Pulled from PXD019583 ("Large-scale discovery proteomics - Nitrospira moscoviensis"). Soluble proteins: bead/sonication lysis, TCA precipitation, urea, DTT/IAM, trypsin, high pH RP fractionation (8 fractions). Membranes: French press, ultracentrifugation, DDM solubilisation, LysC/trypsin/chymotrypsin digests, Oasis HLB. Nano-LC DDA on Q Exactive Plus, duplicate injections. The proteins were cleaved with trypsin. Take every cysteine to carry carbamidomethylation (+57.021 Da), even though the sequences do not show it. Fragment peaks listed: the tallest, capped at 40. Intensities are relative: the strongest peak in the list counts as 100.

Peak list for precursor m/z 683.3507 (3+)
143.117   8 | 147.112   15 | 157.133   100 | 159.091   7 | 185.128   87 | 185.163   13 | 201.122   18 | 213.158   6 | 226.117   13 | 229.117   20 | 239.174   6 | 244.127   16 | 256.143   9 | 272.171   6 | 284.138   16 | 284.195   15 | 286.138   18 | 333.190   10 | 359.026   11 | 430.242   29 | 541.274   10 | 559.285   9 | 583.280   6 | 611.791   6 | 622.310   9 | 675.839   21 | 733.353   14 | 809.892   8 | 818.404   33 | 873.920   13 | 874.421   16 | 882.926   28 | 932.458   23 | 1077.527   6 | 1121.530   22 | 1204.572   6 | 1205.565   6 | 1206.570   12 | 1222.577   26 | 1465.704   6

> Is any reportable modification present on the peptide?
The answer is no.

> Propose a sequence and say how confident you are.
ALVEGIDKTGFSRDEPWK (0.99)

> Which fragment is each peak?
y1 147.112
y2 333.190
y3 430.242
y4 559.285
y9 1121.530
y10 1222.577
y10++ 611.791
y11++ 675.839
y12 1465.704
y12++ 733.353
y14++ 818.404
y15++ 882.926
y16++ 932.458
b2 185.128
b3 284.195
y4-H2O 541.274
y10-H2O 1204.572
y15-H2O++ 873.920
a2 157.133
internal-LV-CO 185.163
internal-VE-CO 201.122
internal-LV 213.158
internal-VE 229.117
internal-DK 244.127
internal-PW-CO 256.143
internal-PW 284.138
internal-VEG 286.138
immonium W 159.091
y15-H2O++ M+1 874.421
y10-H2O M+1 1205.565